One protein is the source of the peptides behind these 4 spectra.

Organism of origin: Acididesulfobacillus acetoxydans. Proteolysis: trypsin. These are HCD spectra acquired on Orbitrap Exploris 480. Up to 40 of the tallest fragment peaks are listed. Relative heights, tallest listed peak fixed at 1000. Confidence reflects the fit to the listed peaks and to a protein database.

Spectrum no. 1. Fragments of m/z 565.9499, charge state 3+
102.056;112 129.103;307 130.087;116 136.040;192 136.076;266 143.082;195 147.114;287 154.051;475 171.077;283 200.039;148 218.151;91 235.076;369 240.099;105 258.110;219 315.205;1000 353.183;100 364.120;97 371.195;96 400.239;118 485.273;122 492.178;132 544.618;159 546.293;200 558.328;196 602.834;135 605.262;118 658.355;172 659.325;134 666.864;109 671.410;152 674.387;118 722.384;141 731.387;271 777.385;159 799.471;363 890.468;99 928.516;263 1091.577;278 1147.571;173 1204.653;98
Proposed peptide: SM[Oxidation]EQIYEGAIKDPAK, probability 99%
Labelled peaks:
- 102.06: immonium E
- 129.10: y(1)-H2O
- 130.09: y(1)-NH3
- 136.08: immonium Y
- 147.11: y(1)
- 171.08: b(2)-CH4SO
- 218.15: y(2)
- 235.08: b(2)
- 240.10: int(EQ-H2O)
- 258.11: int(EQ)
- 315.21: y(3)
- 353.18: int(EQI-H2O)
- 364.12: b(3)
- 371.20: int(EQI)
- 400.24: y(8)²⁺
- 492.18: b(4)
- 544.62: prec-CH4SO³⁺
- 546.29: y(10)²⁺
- 558.33: y(5)
- 602.83: y(11)²⁺
- 605.26: b(5)
- 658.36: y(12)-NH3²⁺
- 666.86: y(12)²⁺
- 671.41: y(6)
- 722.38: y(13)-H2O²⁺
- 731.39: y(13)²⁺
- 799.47: y(8)
- 928.52: y(9)
- 1091.58: y(10)
- 1204.65: y(11)

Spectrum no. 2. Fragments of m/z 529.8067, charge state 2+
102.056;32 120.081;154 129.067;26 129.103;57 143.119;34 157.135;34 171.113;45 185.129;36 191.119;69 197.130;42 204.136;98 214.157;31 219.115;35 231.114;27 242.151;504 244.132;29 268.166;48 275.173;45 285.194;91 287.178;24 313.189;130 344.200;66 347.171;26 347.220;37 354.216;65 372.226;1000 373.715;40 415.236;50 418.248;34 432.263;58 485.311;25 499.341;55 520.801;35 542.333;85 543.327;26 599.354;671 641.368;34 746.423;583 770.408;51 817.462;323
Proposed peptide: AGLAFGGIPAGK, probability 99%
Labelled peaks:
- 120.08: immonium F
- 129.07: b(2)
- 129.10: y(1)-H2O
- 143.12: int(GL-CO)
- 157.14: int(LA-CO)
- 171.11: int(GL)
- 185.13: int(LA)
- 191.12: int(AF-CO)
- 204.14: y(2)
- 214.16: a(3)
- 219.12: int(AF)
- 242.15: b(3)
- 268.17: int(GIP)
- 275.17: y(3)
- 285.19: a(4)
- 313.19: b(4)
- 354.22: y(4)-H2O
- 372.23: y(4)
- 373.72: y(8)²⁺
- 485.31: y(5)
- 520.80: prec-H2O²⁺
- 542.33: y(6)
- 599.35: y(7)
- 746.42: y(8)
- 817.46: y(9)

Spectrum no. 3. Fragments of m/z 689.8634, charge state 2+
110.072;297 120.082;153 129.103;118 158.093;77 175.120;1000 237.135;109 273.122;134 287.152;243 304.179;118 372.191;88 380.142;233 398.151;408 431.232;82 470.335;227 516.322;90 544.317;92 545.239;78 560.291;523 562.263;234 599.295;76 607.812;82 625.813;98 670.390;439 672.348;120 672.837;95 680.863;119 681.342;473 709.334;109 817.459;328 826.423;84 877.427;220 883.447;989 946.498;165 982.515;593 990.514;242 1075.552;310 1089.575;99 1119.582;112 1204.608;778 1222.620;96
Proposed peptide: FREEFPAIVDR, probability 99%
Labelled peaks:
- 120.08: immonium F
- 158.09: y(1)-NH3
- 175.12: y(1)
- 273.12: y(2)-NH3
- 287.15: b(2)-NH3
- 304.18: b(2)
- 372.19: y(3)-NH3
- 545.24: b(4)-NH3
- 562.26: b(4)
- 607.81: y(10)-NH3²⁺
- 670.39: y(6)
- 680.86: prec-H2O²⁺
- 681.34: prec-NH3²⁺
- 709.33: b(5)
- 817.46: y(7)
- 877.43: b(7)
- 946.50: y(8)
- 990.51: b(8)
- 1075.55: y(9)
- 1089.58: b(9)
- 1204.61: b(10)
Another precursor seems to contribute: EMHVGNLYFNR (2+), giving b(3) 398.15, y(4) 599.30, y(6) 826.42, y(7) 883.45, y(8) 982.52, y(9) 1119.58

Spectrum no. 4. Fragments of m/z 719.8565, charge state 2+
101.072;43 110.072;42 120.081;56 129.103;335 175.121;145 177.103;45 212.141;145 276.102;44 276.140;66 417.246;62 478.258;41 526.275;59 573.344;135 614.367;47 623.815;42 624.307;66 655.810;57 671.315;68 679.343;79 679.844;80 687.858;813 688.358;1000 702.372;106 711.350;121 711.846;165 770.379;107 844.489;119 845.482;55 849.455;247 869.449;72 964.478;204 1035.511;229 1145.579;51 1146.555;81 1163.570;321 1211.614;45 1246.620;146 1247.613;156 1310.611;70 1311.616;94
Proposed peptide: KM[Oxidation]QADFEGVLER, probability 99%
Labelled peaks:
- 101.07: immonium Q
- 120.08: immonium F
- 175.12: y(1)
- 212.14: b(2)-CH4SO
- 276.14: b(2)
- 417.25: y(3)
- 573.34: y(5)
- 655.81: y(11)²⁺
- 687.86: prec-CH4SO²⁺
- 688.36: prec-CH4SO²⁺ M+1
- 702.37: y(6)
- 711.35: prec-NH3²⁺
- 711.85: prec-NH3²⁺ M+1
- 849.46: y(7)
- 964.48: y(8)
- 1035.51: y(9)
- 1145.58: y(10)-H2O
- 1146.56: y(10)-NH3
- 1163.57: y(10)
- 1246.62: y(11)-CH4SO
- 1247.61: y(11)-CH4SO M+1
- 1310.61: y(11)
- 1311.62: y(11) M+1

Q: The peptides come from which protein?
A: CO-methylating acetyl-CoA synthase (DEACI_1304, A0A8S0WGF2).

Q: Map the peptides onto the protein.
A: SMEQIYEGAIKDPAK (2-16), AGLAFGGIPAGK (222-233), KMQADFEGVLER (391-402), FREEFPAIVDR (449-459).

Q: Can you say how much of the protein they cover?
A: Sequence coverage is 7% (50 of 726 residues).